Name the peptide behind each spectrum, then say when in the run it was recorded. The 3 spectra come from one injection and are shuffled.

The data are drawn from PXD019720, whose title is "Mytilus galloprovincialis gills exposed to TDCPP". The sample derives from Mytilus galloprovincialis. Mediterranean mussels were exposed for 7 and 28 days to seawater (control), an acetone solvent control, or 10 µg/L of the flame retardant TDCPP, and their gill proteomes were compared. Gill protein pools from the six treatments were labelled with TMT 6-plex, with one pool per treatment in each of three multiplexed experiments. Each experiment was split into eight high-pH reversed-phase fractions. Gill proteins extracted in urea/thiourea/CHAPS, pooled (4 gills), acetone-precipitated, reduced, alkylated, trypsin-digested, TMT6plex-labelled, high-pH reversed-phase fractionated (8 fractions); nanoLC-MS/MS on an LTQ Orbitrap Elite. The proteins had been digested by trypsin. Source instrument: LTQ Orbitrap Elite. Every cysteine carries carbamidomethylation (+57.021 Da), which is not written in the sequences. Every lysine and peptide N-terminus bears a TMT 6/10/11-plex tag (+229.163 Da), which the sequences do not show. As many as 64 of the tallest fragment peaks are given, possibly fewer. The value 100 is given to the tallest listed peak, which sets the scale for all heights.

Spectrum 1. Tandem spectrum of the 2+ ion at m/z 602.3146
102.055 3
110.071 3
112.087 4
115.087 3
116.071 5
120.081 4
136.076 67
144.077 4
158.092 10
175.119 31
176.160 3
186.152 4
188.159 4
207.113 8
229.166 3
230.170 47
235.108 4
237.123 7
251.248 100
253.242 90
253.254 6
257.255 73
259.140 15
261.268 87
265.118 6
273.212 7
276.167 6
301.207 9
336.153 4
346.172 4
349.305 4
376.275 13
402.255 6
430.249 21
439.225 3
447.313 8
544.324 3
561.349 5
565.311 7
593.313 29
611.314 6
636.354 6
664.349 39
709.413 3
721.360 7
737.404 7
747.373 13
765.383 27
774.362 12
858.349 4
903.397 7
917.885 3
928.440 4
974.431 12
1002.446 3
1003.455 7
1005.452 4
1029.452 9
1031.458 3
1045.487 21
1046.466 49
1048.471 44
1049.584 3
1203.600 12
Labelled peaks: 175.119 [y1], 276.167 [y2], 439.225 [y3], 611.314 [y5], 301.207 [b1], 430.249 [b2], 593.313 [b3], 664.349 [b4], 158.092 [y1-NH3], 259.140 [y2-NH3], 273.212 [a1], 402.255 [a2], 636.354 [a4], 336.153 [int(YAT)], 102.055 [imm(E)], 112.087 [imm(R-NH3)], 136.076 [imm(Y)], 230.170 [tag ion]
Suggested sequence: AEYATYTR
Posterior probability: 99%
RT: 63.0 min

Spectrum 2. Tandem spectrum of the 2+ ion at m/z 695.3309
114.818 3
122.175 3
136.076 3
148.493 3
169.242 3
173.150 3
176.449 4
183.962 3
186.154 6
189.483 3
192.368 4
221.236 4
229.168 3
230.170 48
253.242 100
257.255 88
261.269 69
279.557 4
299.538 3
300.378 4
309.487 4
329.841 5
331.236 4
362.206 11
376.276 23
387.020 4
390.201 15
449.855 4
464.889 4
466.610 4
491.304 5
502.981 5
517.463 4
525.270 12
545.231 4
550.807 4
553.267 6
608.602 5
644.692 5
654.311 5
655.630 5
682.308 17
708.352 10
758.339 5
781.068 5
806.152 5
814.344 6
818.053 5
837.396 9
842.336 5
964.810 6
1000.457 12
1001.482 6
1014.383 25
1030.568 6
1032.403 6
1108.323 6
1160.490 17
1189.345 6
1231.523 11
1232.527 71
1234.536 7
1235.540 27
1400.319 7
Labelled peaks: 376.276 [y1], 491.304 [y2], 708.352 [y4], 837.396 [y5], 1000.457 [y6], 390.201 [b1], 553.267 [b2], 682.308 [b3], 842.336 [b4], 1014.383 [b6], 362.206 [a1], 525.270 [a2], 654.311 [a3], 814.344 [a4], 136.076 [imm(Y)], 230.170 [tag ion]
Suggested sequence: CYECGDK
Posterior probability: 99%
RT: 56.5 min

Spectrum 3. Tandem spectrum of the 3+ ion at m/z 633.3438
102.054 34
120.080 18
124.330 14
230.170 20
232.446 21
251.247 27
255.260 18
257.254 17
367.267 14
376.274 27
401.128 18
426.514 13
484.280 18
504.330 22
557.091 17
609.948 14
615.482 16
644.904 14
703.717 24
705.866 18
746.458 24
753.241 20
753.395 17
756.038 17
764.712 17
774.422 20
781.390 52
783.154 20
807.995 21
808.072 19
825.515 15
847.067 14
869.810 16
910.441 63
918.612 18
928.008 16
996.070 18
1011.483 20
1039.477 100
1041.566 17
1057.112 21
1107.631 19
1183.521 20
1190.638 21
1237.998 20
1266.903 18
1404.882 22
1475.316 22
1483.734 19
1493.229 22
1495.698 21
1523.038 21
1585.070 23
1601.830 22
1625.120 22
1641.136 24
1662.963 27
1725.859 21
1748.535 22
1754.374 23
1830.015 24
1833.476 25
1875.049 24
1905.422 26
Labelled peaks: 376.274 [y1], 504.330 [y2], 746.458 [y4], 781.390 [b5], 910.441 [b6], 1039.477 [b7], 753.395 [a5], 1011.483 [a7], 102.054 [imm(E)], 120.080 [imm(F)], 230.170 [tag ion]
Suggested sequence: STSFEEEIIEQK
Posterior probability: 99%
RT: 141.4 min